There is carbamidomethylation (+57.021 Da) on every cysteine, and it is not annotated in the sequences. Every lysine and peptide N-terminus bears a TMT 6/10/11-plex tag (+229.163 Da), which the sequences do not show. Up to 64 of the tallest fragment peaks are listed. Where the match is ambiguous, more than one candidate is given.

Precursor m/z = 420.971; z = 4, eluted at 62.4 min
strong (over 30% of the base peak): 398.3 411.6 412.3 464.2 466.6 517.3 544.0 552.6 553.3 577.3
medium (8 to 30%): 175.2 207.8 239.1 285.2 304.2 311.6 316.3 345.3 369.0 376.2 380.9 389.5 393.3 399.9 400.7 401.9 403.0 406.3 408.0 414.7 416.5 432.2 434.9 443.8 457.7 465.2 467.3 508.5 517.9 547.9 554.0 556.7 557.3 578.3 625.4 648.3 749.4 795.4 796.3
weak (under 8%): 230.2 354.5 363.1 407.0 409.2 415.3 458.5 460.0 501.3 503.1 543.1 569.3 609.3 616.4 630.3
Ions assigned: 175.2 y1 +R; 304.2 y2 +E; 432.2 y3 +Q; 569.3 y4 +H; 285.2 y4++; 795.4 y6 +PE; 398.3 y6++; 466.6 y7++ +H; 517.3 y8++ +T; 552.6 y9++ +A; 609.3 y10++ +L; 393.3 b1 +Y; 464.2 b2 +A; 577.3 b3 +L; 648.3 b4 +A; 749.4 b5 +T; 443.8 b6++ +H; 556.7 b8++ +PE; 625.4 b9++ +H; 630.3 b4-H2O; 434.9 b6-H2O++; 547.9 b8-H2O++; 616.4 b9-H2O++; 465.2 b2 iso1; 578.3 b3 iso1; 796.3 y6 iso1
Candidate peptides:
  YALATHPEHQER (firm, 99%)
Mods: only the fixed ones
Elemental formula: C71[13C]4H114N21[15N]O22
Intensity explained: 54%
Peptide ends: one end was not made by the enzyme
Residues the ladder does not order: P7-E8

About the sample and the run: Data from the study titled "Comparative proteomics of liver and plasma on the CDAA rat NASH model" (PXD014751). Derived from Rattus norvegicus. Experimental condition: strain: Han Wistar (RjHan:WI); time: 12 weeks on diet; diet: CDAA and CSAA animals mixed in one TMT plex. Digestion protease: trypsin. Fragmentation was carried out by CID, with Orbitrap Fusion Lumos as the instrument. Expect fragment mass errors of up to 0.5 m/z.